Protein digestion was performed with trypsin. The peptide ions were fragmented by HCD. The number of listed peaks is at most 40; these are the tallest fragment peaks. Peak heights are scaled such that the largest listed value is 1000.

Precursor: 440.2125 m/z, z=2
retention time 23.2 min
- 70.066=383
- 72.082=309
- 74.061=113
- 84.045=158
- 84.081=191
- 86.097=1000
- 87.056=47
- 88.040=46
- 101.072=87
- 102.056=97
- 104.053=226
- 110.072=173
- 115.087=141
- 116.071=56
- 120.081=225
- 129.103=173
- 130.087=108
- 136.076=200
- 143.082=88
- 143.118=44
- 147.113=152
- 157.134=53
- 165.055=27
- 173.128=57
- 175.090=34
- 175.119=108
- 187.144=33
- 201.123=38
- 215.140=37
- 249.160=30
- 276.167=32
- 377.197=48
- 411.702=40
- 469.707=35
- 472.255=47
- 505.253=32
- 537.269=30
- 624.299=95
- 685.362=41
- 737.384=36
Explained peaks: 70.07 is imm. P, 74.06 is imm. T, 87.06 is imm. N, 104.05 is imm. M, 120.08 is imm. F, 175.12 is y1, 276.17 is y2, 537.27 is y4
Proposed peptide: PNMFNTR
Probability: 0.35
Lower-ranked matches: another sequence or form (0.65)